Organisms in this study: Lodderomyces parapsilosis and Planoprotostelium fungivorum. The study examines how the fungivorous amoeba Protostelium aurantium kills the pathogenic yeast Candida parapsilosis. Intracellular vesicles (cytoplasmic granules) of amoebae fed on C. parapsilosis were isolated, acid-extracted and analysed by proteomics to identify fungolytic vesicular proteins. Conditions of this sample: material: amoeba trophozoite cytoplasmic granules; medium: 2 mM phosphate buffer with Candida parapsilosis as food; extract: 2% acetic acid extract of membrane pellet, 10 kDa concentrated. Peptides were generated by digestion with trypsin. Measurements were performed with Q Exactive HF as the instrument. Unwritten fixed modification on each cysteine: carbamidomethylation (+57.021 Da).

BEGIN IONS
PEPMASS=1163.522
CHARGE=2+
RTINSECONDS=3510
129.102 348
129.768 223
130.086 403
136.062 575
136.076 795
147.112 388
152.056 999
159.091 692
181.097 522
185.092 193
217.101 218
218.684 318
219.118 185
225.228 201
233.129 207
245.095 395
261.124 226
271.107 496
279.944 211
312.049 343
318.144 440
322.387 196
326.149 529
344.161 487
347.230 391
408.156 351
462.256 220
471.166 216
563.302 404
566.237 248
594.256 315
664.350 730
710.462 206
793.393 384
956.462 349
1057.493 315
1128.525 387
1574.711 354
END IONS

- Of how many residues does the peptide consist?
  20 residues in total.

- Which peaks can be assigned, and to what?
  136.08 is Y immonium, 664.35 is y6, 159.09 is W immonium, 181.10 is b2-CH4SO, 344.16 is b3-CH4SO, 318.14 is internal PYG, 563.30 is y5, 130.09 is y1-NH3, 245.10 is b2, 347.23 is y3, 147.11 is y1, 1128.53 is y10, 793.39 is y7, 1574.71 is y14, 408.16 is b3, 956.46 is y8, 129.10 is y1-H2O, 1057.49 is y9, 566.24 is b5, 261.12 is internal PY, 462.26 is y4, 217.10 is a2, 233.13 is internal PY-CO

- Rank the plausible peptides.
  M(ox)PYGTWGNQFATYETTDSIK (high)